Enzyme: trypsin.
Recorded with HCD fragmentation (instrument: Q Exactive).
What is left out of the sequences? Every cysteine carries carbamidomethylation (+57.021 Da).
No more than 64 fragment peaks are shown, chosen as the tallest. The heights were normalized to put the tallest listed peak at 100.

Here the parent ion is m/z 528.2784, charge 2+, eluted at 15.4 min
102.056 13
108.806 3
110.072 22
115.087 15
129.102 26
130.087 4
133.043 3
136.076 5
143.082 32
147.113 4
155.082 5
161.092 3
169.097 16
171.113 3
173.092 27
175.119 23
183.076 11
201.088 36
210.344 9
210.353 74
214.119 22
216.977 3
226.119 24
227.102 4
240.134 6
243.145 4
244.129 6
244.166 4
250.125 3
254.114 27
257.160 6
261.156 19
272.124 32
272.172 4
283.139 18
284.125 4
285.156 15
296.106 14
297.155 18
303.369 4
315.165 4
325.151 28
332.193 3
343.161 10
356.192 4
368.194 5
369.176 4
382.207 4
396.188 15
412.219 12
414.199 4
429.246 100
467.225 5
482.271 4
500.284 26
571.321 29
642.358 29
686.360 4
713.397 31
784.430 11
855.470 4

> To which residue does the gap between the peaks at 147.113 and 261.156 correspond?
Gap: 114.043 | Match: asparagine (N) | Residue mass: 114.043

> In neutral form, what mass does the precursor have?
M = (m/z − 1.00728) × 2 = 1054.542 Da.

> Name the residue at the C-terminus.
Lysine, written K.

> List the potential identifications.
- EAAAAAAAPANK | 99%

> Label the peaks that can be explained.
a1 = 102.06, internal-AA-CO = 115.09, y1-H2O = 129.10, y1-NH3 = 130.09, internal-AA = 143.08, y1 = 147.11, internal-AP = 169.10, a2 = 173.09, b2-H2O = 183.08, b2 = 201.09, internal-AAA = 214.12, internal-AAP = 240.13, y2-H2O = 243.15, a3 = 244.13, b3-H2O = 254.11, y2 = 261.16, b3 = 272.12, internal-PAN = 283.14, internal-AAAA = 285.16, y3-NH3 = 315.17, b4-H2O = 325.15, y3 = 332.19, b4 = 343.16, b5-H2O = 396.19, y4-NH3 = 412.22, b5 = 414.20, y4 = 429.25, b6-H2O = 467.23, y5 = 500.28, y6 = 571.32, y7 = 642.36, y8 = 713.40, y9 = 784.43, y10 = 855.47